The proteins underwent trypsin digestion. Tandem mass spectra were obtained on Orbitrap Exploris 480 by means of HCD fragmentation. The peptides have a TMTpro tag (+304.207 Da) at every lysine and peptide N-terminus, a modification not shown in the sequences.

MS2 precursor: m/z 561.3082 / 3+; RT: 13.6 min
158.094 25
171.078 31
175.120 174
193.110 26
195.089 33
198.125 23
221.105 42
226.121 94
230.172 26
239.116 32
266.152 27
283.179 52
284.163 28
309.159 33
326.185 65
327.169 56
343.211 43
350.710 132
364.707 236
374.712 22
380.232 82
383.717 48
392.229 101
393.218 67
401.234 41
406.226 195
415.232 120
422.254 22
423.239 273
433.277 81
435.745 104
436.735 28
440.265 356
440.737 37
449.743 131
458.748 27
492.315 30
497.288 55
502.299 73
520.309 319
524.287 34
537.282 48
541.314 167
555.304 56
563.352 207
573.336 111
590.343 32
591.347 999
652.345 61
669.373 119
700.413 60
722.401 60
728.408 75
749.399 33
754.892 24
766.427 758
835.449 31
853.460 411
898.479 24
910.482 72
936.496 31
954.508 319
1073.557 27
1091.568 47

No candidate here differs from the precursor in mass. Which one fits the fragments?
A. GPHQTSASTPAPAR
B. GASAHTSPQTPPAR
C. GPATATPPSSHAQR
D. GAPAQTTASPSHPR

Final answer: B, GASAHTSPQTPPAR. b and y ions matched: 2 for A, 17 for B, 1 for C and 2 for D.

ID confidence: 0.99
Peak identities:
ion	m/z
y1+	175.120
y3+	343.211
y4+	440.265
y5+	541.314
y6+	669.373
y7+	766.427
y7++	383.717
y8+	853.460
y9+	954.508
y10+	1091.568
b2+	433.277
b3+	520.309
b4+	591.347
b5+	728.408
b5++	364.707
b6++	415.232
b7++	458.748
y1-NH3+	158.094
y3-NH3+	326.185
y4-H2O+	422.254
y4-NH3+	423.239
y5-NH3+	524.287
y6-NH3+	652.345
y7-NH3+	749.399
y7-H2O++	374.712
y8-H2O+	835.449
y9-H2O+	936.496
y10-H2O+	1073.557
y10-H2O++	537.282
b3-H2O+	502.299
b4-H2O+	573.336
b6-H2O++	406.226
b7-H2O+	898.479
b7-H2O++	449.743
a3+	492.315
a4+	563.352
a5+	700.413
precursor-H2O+++	555.304
PQ-CO internal	198.125
HT-H2O internal	221.105
PQ internal	226.121
HT internal	239.116
PPA internal	266.152
PQT-H2O internal	309.159
PQT internal	327.169